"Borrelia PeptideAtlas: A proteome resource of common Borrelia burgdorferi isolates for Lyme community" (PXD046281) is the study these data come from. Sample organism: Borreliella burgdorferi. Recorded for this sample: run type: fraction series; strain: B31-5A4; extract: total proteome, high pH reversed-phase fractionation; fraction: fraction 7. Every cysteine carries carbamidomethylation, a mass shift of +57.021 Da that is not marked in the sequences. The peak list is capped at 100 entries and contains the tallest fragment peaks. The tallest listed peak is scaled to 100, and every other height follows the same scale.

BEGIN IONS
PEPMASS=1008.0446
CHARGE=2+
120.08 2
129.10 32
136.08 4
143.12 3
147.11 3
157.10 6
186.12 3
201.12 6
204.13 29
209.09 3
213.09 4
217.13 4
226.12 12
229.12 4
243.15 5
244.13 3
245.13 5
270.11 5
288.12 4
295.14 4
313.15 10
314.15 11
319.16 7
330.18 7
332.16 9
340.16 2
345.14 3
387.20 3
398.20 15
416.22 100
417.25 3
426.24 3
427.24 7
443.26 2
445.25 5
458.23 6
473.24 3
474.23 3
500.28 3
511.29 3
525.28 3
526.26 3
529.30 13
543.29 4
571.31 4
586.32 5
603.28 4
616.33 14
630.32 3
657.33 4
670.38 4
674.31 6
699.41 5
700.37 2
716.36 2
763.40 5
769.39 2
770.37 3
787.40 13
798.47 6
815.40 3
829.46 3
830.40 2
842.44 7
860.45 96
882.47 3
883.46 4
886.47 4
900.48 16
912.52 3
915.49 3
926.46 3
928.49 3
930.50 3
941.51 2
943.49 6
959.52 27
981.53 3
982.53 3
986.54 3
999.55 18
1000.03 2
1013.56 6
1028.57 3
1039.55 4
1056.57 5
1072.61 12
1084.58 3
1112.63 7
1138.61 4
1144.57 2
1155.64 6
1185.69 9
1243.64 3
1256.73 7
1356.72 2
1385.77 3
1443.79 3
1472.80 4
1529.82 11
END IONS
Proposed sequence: [Acetyl]-ISN[Deamidated]KGSEALIVPFSLPDGK [90%]
Elemental formula: C91H147N21O30
Theoretical neutral mass: 2014.0623 Da
Precursor error: +6.1 ppm
Explained intensity: 64%
Observed mass: 2014.075 Da
Residues whose order the peaks leave open: S2-N3
Annotated peaks: 120.08 (imm(F)); 129.10 (y1-18); 147.11 (y1); 186.12 (y2-18); 201.12 (int SL); 204.13 (y2); 213.09 (int PD); 217.13 (int PF-28); 244.13 (int N[Deamidated]K); 245.13 (int PF); 270.11 (int PDG); 288.12 (int SEA); 314.15 (int PFS-18); 319.16 (y3); 332.16 (int PFS); 345.14 (int GSEA); 398.20 (y4-18); 416.22 (y4); 445.25 (int PFSL); 511.29 (y5-18); 529.30 (y5); 616.33 (y6); 657.33 (int PFSLPD); 763.40 (y7); 829.46 (y16^2+); 842.44 (y8-18); 860.45 (y8); 930.50 (y18^2+); 941.51 (y9-18); 959.52 (y9); 1028.57 (a10); 1056.57 (b10); 1072.61 (y10); 1155.64 (b11); 1185.69 (y11); 1256.73 (y12); 1385.77 (y13); 1472.80 (y14); 1529.82 (y15)